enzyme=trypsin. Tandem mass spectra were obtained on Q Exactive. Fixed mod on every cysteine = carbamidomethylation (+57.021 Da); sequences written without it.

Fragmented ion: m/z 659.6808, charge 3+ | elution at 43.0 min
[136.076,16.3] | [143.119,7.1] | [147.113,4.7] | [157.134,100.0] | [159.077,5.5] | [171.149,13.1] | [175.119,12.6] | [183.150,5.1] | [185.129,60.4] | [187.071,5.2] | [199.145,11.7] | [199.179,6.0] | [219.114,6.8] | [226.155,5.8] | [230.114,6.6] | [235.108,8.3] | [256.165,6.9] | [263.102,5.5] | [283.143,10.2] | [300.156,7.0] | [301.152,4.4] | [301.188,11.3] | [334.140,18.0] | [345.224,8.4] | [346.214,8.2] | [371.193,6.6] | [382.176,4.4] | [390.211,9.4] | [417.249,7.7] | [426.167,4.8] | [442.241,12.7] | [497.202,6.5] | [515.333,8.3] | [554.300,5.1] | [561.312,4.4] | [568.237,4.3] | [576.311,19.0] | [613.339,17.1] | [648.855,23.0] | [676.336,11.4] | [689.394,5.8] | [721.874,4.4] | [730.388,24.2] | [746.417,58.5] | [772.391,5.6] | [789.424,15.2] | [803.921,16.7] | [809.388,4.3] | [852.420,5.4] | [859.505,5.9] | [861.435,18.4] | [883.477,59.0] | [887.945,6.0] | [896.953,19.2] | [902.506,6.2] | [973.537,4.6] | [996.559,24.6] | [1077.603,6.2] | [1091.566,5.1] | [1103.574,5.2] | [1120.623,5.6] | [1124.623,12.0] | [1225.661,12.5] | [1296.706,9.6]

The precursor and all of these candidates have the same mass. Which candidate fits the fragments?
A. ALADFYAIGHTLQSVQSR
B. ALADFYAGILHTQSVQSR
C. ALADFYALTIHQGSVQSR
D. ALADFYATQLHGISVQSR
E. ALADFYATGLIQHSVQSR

D: ALADFYATQLHGISVQSR. The matched b and y ions number 14 for A, 15 for B, 14 for C, 20 for D and 15 for E.

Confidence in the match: 99%
Matched peaks:
175.119  y1
390.211  y3
576.311  y5
689.394  y6
746.417  y7
883.477  y8
442.241  y8++
996.559  y9
1124.623  y10
1225.661  y11
613.339  y11++
1296.706  y12
648.855  y12++
730.388  y13++
803.921  y14++
861.435  y15++
896.953  y16++
185.129  b2
256.165  b3
371.193  b4
554.300  y10-NH3++
721.874  y13-NH3++
887.945  y16-H2O++
157.134  a2
159.077  int(AD-CO)
187.071  int(AD)
230.114  int(TQ)
235.108  int(YA)
263.102  int(DF)
300.156  int(LAD)
301.152  int(ATQ)
334.140  int(ADF)
382.176  int(FYA)
426.167  int(DFY)
497.202  int(ADFY)
136.076  Imm-Y